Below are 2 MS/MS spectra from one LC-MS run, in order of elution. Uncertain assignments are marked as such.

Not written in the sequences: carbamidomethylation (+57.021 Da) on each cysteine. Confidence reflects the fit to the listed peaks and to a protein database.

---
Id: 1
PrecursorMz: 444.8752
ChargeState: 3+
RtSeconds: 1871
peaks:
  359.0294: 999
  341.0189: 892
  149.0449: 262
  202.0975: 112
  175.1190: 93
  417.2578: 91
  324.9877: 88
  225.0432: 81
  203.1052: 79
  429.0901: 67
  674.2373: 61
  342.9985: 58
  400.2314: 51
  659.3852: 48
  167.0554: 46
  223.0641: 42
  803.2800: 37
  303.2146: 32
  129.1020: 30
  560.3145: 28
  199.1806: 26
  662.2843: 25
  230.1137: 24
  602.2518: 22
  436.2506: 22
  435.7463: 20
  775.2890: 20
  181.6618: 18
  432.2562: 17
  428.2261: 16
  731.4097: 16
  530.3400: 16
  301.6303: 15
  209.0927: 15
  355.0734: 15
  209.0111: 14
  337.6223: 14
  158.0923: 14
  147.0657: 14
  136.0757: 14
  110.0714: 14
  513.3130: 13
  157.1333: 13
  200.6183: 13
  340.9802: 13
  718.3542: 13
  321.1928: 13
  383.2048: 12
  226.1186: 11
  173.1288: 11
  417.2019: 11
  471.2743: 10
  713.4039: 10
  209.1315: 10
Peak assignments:
175.1190,y1 +R
303.2146,y2 +K
417.2578,y3 +N
209.1315,y3²⁺
530.3400,y4 +I
659.3852,y5 +E
674.2373,b5
337.6223,b5²⁺
803.2800,b6 +E
158.0923,y1-NH3
400.2314,y3-NH3
200.6183,y3-NH3²⁺
513.3130,y4-NH3
321.1928,y5-H2O²⁺
226.1186,b2-NH3
775.2890,a6
136.0757,Imm-Y
Sequences that fit:
* NKYEDEINKR + an aluminium ion in place of three protons (+23.958 Da) (site open)	0.40
Measured neutral mass: 1331.604 Da

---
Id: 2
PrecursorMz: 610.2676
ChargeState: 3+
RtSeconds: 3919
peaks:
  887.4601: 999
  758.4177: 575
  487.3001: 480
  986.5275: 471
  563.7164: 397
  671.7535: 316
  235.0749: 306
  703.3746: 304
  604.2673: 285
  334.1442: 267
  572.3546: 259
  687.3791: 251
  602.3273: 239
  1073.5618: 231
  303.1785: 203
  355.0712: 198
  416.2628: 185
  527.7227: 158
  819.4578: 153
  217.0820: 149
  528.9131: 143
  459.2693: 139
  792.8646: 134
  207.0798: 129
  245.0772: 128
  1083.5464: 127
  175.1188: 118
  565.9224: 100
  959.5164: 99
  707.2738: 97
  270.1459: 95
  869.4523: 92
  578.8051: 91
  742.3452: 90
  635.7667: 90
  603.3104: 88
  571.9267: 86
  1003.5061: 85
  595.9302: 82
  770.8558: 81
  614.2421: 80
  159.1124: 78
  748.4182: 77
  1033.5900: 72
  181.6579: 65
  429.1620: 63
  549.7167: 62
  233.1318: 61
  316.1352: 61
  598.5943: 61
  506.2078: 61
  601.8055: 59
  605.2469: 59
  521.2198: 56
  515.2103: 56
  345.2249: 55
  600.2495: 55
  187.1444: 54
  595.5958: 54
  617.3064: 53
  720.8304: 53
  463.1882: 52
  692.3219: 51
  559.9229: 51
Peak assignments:
175.1188,y1 +R
303.1785,y3 +AG
416.2628,y4 +I
487.3001,y5 +A
602.3273,y6 +D
703.3746,y7 +T
742.3452,y15²⁺
792.8646,y16²⁺ +T
528.9131,y16³⁺
571.9267,y17³⁺ +E
245.0772,b2 +DE
429.1620,b4-H2O
217.0820,a2
604.2673,precursor-H2O³⁺
Sequences that fit:
* DETTIVEGAGDTDAIAGR, carrying a calcium ion in place of two protons (+37.947 Da) at an undetermined site	0.40
Measured neutral mass: 1827.781 Da

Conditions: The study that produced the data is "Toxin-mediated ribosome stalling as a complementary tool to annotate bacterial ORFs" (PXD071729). Sample from Mycobacterium tuberculosis H37Rv. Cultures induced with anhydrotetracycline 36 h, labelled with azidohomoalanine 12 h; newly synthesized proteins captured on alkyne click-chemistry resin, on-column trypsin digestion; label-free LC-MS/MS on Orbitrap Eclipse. Enzyme used for proteolysis: trypsin. Data were collected on Orbitrap Eclipse.